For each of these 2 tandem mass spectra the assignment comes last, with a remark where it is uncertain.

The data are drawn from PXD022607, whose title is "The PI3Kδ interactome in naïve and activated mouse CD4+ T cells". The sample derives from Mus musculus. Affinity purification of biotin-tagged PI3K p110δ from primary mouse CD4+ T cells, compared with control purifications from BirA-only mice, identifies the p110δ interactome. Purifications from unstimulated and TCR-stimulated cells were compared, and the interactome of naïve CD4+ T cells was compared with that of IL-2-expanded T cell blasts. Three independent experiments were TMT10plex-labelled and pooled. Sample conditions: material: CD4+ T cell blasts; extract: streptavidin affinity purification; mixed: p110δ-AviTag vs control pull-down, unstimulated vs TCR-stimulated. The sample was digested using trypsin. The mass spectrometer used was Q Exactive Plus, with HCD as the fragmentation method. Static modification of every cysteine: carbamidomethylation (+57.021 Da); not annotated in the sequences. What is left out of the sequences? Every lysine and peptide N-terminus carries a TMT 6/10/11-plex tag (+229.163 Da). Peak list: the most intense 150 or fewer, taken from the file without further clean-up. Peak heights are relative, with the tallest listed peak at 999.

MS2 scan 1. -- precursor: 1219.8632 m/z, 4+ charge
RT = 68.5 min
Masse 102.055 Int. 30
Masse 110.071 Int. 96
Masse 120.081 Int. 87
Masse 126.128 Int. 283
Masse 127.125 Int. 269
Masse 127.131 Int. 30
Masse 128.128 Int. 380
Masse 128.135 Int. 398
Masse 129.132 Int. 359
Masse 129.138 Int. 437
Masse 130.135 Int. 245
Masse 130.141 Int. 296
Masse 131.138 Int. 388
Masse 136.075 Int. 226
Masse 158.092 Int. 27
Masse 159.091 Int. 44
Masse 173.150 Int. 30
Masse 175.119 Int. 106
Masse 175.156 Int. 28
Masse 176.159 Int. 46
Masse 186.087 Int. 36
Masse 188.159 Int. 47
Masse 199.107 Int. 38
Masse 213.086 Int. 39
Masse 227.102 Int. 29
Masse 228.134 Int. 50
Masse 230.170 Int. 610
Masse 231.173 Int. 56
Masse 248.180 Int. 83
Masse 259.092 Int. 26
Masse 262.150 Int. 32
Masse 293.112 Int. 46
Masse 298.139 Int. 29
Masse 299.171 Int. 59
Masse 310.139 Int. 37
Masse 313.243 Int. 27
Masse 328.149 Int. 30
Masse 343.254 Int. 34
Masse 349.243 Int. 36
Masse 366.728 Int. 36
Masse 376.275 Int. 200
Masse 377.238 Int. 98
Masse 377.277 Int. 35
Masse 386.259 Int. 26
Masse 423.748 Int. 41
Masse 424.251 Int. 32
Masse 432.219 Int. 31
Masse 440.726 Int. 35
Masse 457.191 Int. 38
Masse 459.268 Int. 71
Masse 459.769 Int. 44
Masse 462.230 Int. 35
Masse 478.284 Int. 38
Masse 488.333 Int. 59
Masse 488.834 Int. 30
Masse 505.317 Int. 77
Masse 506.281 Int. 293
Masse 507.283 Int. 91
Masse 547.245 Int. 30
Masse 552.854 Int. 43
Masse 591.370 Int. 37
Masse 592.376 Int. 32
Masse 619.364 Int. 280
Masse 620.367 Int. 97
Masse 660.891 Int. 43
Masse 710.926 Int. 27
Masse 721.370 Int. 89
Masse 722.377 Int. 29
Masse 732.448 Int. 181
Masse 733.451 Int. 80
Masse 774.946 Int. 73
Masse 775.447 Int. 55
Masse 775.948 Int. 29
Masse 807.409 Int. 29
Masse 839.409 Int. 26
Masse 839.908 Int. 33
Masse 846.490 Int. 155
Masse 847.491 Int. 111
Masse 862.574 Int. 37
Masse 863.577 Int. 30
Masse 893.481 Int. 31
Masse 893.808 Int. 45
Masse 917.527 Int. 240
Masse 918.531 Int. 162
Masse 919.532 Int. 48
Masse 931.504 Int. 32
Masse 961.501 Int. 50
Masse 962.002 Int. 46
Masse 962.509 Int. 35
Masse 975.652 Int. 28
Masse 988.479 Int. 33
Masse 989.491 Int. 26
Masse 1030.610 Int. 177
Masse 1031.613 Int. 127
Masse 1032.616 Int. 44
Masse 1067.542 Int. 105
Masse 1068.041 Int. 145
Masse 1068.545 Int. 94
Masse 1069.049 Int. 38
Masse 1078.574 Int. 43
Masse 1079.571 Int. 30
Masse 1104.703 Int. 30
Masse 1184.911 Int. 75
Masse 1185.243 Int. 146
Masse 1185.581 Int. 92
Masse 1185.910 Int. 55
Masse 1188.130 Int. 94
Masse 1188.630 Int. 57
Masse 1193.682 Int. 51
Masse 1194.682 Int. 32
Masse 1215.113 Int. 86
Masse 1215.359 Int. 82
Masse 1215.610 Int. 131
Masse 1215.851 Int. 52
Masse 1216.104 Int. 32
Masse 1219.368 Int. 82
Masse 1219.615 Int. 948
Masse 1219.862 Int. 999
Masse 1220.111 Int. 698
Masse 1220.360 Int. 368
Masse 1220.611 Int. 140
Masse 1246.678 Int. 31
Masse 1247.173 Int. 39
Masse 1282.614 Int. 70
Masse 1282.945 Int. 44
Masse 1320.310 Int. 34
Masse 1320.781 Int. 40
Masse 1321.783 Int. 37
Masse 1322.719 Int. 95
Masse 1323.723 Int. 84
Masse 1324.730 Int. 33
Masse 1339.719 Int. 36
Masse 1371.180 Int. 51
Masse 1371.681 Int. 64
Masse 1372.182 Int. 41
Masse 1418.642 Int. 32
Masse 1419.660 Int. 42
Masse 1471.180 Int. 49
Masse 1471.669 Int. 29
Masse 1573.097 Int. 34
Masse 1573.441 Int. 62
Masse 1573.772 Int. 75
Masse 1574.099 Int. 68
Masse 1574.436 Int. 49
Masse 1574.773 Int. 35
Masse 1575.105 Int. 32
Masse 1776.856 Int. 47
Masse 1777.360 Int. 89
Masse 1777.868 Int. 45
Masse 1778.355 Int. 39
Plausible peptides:
  FEIINAIYEPTEEECEWKPDEEDEVSEELKEK isolated at M+3 (confidence 99%)
Modifications: only the fixed ones | Calculated mass: 4872.4238 Da | Share of listed intensity explained: 56% | Cleavages seen: 18 of 31 | Residues the ladder does not order: P10-K18, P19-D20, E21-D23, E24-V25, S26-E27
Peak labels: tag ion 230.170 | reporter 129.138 | reporter 128.135 | reporter 131.138 | reporter 128.128 | reporter 129.132 | reporter 130.141 | b2 506.281 | reporter 126.128 | b3 619.364 | reporter 127.125 | reporter 130.135 | b6 917.527 | immonium Y 136.075 | y1 376.275 | b4 732.448 | b7 1030.610 | b6 iso1 918.531 | b5 846.490 | y14++ iso1 1068.041 | b7 iso1 1031.613 | b5 iso1 847.491 | y14++ 1067.542 | b1 377.238 | b3 iso1 620.367 | b9 1322.719 | y14++ iso2 1068.545 | b2 iso1 507.283 | immonium F 120.081 | b9 iso1 1323.723 | b4 iso1 733.451 | y2 505.317 | y9++ 774.946 | y4++ 488.333 | INA internal 299.171 | tag ion iso1 231.173 | y9++ iso1 775.447 | b8 1193.682 | IN internal 228.134 | y12++ 961.501 | b6 iso2 919.532 | y12++ iso1 962.002 | YE internal 293.112 | immonium W 159.091 | b7 iso2 1032.616 | y5++ 552.854 | y7++ 660.891 | y7 1320.781 | PD internal 213.086 | PT internal 199.107 | EPTE internal 457.191 | a2 478.284 | y14++ iso3 1069.049 | y3 862.574 | y7 iso1 1321.783 | a3 591.370 | EPT-H2O internal 310.139 | NA internal 186.087 | a1 349.243 | y12++ iso2 962.509 | y1 iso1 377.277 | NAIY internal 462.230 | b9 iso2 1324.730 | a3 iso1 592.376 | b8 iso1 1194.682 | immonium E 102.055 | y5 1104.703 | reporter 127.131 | EPT internal 328.149 | y4++ iso1 488.834 | y3 iso1 863.577 | EP internal 227.102 | y9++ iso2 775.948 | y4 975.652 | NA-CO internal 158.092 | EE internal 259.092

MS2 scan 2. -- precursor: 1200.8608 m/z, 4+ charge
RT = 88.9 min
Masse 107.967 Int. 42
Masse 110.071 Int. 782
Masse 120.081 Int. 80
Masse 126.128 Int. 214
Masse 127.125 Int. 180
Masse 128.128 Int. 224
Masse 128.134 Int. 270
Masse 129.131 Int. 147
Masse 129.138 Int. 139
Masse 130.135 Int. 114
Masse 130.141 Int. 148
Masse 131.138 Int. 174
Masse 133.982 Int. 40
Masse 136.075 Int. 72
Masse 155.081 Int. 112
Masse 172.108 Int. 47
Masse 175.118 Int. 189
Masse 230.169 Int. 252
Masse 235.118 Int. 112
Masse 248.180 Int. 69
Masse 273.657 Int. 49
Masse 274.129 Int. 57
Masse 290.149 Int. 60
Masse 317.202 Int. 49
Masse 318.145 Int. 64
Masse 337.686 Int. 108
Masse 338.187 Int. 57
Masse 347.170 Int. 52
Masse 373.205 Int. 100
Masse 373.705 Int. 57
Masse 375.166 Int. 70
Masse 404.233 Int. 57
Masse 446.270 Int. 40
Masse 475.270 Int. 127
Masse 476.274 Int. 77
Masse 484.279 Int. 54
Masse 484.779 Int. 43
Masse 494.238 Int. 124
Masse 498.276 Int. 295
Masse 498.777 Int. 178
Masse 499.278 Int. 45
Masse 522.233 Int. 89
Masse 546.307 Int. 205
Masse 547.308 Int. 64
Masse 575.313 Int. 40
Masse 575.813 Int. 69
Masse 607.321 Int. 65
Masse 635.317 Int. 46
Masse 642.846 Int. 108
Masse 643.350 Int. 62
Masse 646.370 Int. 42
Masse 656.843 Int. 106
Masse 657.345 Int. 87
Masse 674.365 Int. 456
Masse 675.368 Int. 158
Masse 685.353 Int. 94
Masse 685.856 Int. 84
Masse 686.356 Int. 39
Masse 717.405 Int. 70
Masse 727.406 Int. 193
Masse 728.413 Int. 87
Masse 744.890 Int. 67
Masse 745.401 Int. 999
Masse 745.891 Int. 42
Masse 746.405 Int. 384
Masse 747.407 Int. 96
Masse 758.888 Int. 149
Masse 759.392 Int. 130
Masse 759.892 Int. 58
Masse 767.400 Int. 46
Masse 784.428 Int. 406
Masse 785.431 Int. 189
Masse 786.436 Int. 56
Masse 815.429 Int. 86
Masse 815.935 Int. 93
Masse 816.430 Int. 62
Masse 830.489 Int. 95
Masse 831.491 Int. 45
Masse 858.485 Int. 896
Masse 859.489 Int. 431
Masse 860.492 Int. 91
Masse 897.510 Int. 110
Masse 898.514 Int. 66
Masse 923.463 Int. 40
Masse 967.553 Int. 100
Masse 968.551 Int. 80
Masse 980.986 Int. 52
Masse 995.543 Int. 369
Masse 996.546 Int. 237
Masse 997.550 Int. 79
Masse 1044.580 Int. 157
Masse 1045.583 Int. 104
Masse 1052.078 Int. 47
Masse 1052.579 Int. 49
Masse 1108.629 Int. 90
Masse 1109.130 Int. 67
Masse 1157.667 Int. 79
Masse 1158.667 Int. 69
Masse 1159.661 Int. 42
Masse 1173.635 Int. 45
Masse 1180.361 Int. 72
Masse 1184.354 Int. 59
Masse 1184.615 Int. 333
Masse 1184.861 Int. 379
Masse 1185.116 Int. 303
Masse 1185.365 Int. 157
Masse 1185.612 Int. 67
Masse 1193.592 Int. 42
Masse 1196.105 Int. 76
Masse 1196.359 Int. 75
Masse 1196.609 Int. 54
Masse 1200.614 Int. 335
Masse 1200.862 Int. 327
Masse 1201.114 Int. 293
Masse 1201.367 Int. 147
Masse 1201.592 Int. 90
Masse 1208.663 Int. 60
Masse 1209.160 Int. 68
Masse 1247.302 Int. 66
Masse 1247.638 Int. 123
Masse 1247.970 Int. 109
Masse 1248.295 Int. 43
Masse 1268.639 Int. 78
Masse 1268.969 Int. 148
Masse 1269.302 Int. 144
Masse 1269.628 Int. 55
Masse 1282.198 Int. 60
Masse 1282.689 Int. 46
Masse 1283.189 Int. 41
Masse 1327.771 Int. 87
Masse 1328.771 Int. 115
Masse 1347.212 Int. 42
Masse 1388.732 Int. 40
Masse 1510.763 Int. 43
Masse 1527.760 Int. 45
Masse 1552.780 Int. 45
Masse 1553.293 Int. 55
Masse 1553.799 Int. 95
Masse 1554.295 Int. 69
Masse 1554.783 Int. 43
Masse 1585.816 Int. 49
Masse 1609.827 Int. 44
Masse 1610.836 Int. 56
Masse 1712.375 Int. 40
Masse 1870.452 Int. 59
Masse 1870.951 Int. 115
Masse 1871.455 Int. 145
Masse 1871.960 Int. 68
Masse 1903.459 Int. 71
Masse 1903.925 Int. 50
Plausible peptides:
  SSAAQAIHPGYGFLSENM[Oxidation]EFAELCKQ[Deamidated]EGIIFIGPPSSAIR isolated at M+2 (confidence 75%)
  SSAAQAIHPGYGFLSEN[Deamidated]M[Oxidation]EFAELCKQEGIIFIGPPSSAIR isolated at M+2 (confidence 10%)
  another sequence or form (confidence 15%)
Peak labels for the leading candidate: b6 745.401 | b7 858.485 | immonium H 110.071 | b5 674.365 | b7 iso1 859.489 | y8 784.428 | b6 iso1 746.405 | b8 995.543 | b8++ 498.276 | reporter 128.134 | tag ion 230.169 | b8 iso1 996.546 | reporter 128.128 | reporter 126.128 | b4 546.307 | y7 727.406 | y1 175.118 | y8 iso1 785.431 | reporter 127.125 | b8++ iso1 498.777 | reporter 131.138 | b5 iso1 675.368 | y10 1044.580 | b13++ 758.888 | reporter 130.141 | y32+++ iso1 1268.969 | reporter 129.131 | y32+++ iso2 1269.302 | reporter 129.138 | b13++ iso1 759.392 | b3 475.270 | y13 iso1 1328.771 | reporter 130.135 | HP internal 235.118 | PG internal 155.081 | y9 897.510 | b11++ 656.843 | y10 iso1 1045.583 | a8 967.553 | b6 iso2 747.407 | a7 830.489 | b12++ 685.353 | b14++ iso1 815.935 | b7 iso2 860.492 | PGYGF internal 522.233 | y7 iso1 728.413 | b11++ iso1 657.345 | y13 1327.771 | b14++ 815.429 | b12++ iso1 685.856 | immonium F 120.081 | a8 iso1 968.551 | y11 1157.667 | b8 iso2 997.550 | y32+++ 1268.639 | b3 iso1 476.274 | parent-NH3++++ 1196.105 | parent-NH3++++ iso1 1196.359 | immonium Y 136.075 | PGYG internal 375.166 | a6 717.405 | y11 iso1 1158.667 | b10++ iso1 575.813 | y20++ iso1 1209.160 | y9 iso1 898.514 | b4 iso1 547.308 | PGY internal 318.145 | b14++ iso2 816.430 | y20++ 1208.663 | y21++ 1282.198 | parent-CH4SO++++ 1184.354 | b13++ iso2 759.892 | b2 404.233 | y8 iso2 786.436 | y32+++ iso3 1269.628 | parent-NH3++++ iso2 1196.609 | y17++ iso1 1052.579 | b1 317.202 | y17++ 1052.078 | y8-NH3 767.400 | y21++ iso1 1282.689 | PGYGFL internal 635.317 | b8++ iso2 499.278 | a7 iso1 831.491 | a5 646.370 | y11 iso2 1159.661 | y21++ iso2 1283.189 | b10++ 575.313 | y4 446.270 | b16++ 923.463 | b12++ iso2 686.356